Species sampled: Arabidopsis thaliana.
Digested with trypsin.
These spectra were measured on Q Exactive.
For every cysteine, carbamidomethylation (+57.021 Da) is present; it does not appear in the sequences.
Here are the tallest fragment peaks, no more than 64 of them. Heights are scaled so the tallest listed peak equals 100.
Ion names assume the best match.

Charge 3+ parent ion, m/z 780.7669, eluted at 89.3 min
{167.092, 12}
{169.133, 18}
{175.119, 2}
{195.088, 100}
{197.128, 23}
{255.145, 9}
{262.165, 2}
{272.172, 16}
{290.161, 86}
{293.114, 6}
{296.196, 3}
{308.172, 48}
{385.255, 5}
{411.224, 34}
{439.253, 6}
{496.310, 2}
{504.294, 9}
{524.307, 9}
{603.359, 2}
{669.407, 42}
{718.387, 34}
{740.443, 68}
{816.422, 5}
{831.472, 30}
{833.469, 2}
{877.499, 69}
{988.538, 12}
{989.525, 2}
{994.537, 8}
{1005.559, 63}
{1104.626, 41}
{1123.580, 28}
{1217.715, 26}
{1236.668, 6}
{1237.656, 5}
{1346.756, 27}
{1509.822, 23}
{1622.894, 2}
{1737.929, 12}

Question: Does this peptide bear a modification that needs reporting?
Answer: No, nothing to report.

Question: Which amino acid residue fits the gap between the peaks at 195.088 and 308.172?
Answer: Between the peaks lies a gap of 113.084, matching leucine or isoleucine (L/I), for which the residue mass is 113.084.

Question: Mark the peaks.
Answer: 175.119 y1 | 272.172 y2 | 385.255 y3 | 669.407 y6 | 740.443 y7 | 877.499 y8 | 439.253 y8++ | 1005.559 y9 | 1104.626 y10 | 1217.715 y11 | 1346.756 y12 | 1509.822 y13 | 1622.894 y14 | 1737.929 y15 | 195.088 b2 | 308.172 b3 | 504.294 b5 | 603.359 b6 | 718.387 b7 | 831.472 b8 | 994.537 b9 | 1123.580 b10 | 1236.668 b11 | 255.145 y2-NH3 | 988.538 y9-NH3 | 290.161 b3-H2O | 167.092 a2 | 169.133 internal PV-CO | 197.128 internal PV | 293.114 internal YE | 296.196 internal PVV | 411.224 internal PVVD | 524.307 internal PVVDL

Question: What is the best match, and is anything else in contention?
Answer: HGLPVVDLYELVQHAGNILPR
ID confidence: 99%

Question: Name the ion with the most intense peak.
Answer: The signal at m/z 195.088 is annotated b2: the first 2 residues (HG), charge 1+.

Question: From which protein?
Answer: Vacuolar protein sorting-associated protein 35B (VPS35B, F4I0P8), residues 85 to 105 (other genes whose proteins hold it: 3).

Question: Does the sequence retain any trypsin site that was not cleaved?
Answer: No missed cleavages.